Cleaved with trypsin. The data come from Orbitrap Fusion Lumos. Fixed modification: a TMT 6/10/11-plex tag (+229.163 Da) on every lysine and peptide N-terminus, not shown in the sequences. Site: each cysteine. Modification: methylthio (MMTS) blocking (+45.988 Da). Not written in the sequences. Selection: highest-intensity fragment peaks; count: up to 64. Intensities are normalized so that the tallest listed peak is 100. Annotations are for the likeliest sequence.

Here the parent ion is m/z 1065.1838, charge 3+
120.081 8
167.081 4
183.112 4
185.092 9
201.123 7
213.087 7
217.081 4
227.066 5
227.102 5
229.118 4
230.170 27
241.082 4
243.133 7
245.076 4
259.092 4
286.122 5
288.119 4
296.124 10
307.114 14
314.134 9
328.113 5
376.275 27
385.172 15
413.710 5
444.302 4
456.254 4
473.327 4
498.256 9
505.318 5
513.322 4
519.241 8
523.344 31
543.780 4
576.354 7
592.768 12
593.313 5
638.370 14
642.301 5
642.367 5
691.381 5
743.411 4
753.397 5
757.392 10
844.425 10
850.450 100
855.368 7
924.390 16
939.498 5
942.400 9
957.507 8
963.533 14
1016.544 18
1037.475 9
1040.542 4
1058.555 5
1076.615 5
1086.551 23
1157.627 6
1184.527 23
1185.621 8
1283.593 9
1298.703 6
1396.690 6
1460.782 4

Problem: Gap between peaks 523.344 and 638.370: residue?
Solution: They sit 115.026 apart, and that matches aspartate (D) (residue mass 115.027).

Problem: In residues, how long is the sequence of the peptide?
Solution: Residues: 24.

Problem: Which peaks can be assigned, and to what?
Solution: 376.275: y1 +K, 523.344: y2 +F, 638.370: y3 +D, 753.397: y4 +D, 850.450: y5 +P, 963.533: y6 +I, 1076.615: y7 +L, 1460.782: y11, 444.302: b2 +TI, 855.368: b5 +S[+79.9663]ED, 942.400: b6 +S, 1184.527: b8 +IE, 1283.593: b9 +V, 1396.690: b10 +L, 513.322: b3-H3PO4, 642.367: b4-H3PO4, 757.392: b5-H3PO4, 844.425: b6-H3PO4, 924.390: b6-H2O, 957.507: b7-H3PO4, 1037.475: b7-H2O, 1086.551: b8-H3PO4, 1185.621: b9-H3PO4, 1298.703: b10-H3PO4, 167.081: int PS-H2O, 183.112: int SI-H2O, 185.092: int PS, 201.123: int SI, 213.087: int PD, 217.081: int SE, 227.066: int ED-H2O, 229.118: int EV, 243.133: int IE, 245.076: int ED, 288.119: int SEA, 296.124: int PSE-H2O, 314.134: int PSE, 328.113: int PDD, 385.172: int PSEA, 498.256: int PSEAL, 120.081: immonium F, 230.170: whole tag

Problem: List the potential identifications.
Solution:
- TIS[+79.9663]EDSIEVLSTCPSEALIPDDFK (98%)

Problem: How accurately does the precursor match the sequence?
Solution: We calculate m/z 1065.1828, so the error is +1.0 ppm.

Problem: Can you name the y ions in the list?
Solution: y1, y2, y3, y4, y5, y6, y7 and y11.

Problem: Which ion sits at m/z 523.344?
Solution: The ion observed at m/z 523.344 is y2. It represents the last 2 residues (FK), charge 1+.

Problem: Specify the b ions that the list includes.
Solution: b2, b5, b6, b8, b9 and b10.